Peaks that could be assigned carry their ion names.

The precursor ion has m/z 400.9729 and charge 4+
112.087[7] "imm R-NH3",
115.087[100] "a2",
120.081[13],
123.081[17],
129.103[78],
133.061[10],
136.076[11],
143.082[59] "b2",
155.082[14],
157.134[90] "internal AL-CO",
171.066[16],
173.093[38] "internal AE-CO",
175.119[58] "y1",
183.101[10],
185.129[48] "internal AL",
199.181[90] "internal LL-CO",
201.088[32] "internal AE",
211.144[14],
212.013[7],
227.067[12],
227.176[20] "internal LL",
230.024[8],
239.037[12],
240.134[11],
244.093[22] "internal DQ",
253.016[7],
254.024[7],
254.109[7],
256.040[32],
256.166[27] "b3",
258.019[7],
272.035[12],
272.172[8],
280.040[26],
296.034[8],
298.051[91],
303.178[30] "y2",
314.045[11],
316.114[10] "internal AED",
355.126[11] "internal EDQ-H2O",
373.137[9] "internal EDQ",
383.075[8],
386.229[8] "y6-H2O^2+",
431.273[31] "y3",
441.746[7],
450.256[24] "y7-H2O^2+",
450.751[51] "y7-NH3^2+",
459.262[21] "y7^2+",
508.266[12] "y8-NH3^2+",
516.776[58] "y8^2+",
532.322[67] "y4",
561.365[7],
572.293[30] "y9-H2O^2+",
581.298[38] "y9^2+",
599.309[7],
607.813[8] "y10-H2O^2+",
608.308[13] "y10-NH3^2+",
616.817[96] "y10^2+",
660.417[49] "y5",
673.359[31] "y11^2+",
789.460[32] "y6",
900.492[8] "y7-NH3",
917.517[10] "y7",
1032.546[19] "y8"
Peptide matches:
1. AALLAEDQEKTKQR (0.99)
Modified residues: none
Elemental formula: C67H117N21O24
Precursor mass error: +2.8 ppm
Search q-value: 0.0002
Protein: OmpA-like domain-containing protein (NITMOv2_2507, A0A0K2GD97)
Protein's organism: Nitrospira moscoviensis

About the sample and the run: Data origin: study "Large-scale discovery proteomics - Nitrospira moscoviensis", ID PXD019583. The sample material stems from Nitrospira moscoviensis. The protein sample was treated with trypsin for digestion. Recorded on Q Exactive.